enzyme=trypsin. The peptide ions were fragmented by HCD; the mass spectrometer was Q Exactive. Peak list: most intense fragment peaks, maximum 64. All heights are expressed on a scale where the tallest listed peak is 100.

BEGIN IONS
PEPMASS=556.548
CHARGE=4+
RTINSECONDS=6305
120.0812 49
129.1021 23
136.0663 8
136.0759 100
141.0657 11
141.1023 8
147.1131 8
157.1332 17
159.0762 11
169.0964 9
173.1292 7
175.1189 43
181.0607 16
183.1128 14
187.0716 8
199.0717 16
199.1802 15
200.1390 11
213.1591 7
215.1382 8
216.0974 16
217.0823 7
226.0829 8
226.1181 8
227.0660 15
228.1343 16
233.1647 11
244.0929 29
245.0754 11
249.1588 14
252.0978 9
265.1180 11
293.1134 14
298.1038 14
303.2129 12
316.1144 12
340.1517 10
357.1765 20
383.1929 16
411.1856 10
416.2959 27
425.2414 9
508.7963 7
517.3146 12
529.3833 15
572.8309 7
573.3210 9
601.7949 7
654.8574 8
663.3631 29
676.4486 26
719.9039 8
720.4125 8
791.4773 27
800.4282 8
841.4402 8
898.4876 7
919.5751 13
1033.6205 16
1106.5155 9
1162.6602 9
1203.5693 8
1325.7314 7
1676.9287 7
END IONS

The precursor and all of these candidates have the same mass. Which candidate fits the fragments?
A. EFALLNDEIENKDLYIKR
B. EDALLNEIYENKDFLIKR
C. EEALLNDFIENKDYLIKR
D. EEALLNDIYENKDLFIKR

B, i.e. EDALLNEIYENKDFLIKR. Matched b and y ion counts: 3 for A, 16 for B, 5 for C and 12 for D.

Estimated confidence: 0.99
Assignments:
Y immonium: 136.0759
F immonium: 120.0812
y1+: 175.1189
int NE: 244.0929
y10++: 663.3631
y6+: 791.4773
y3+: 416.2959
y5+: 676.4486
int LNE: 357.1765
int LN: 228.1343
int NE-CO: 216.0974
y8+: 1033.6205
y4+: 529.3833
b2-H2O+: 227.0660
int YE: 293.1134
b3-H2O+: 298.1038
y7+: 919.5751
b3+: 316.1144
y8++: 517.3146
y2+: 303.2129
b2+: 245.0754
y3-NH3++: 200.1390
int YE-CO: 265.1180
int DA-CO: 159.0762
b4-H2O+: 411.1856
y9+: 1162.6602
y9-NH3++: 573.3210
int DA: 187.0716
y13++: 841.4402
int NE-H2O: 226.0829
y10-NH3++: 654.8574
y11++: 719.9039
y8-NH3++: 508.7963
y10+: 1325.7314
a2+: 217.0823
y9-H2O++: 572.8309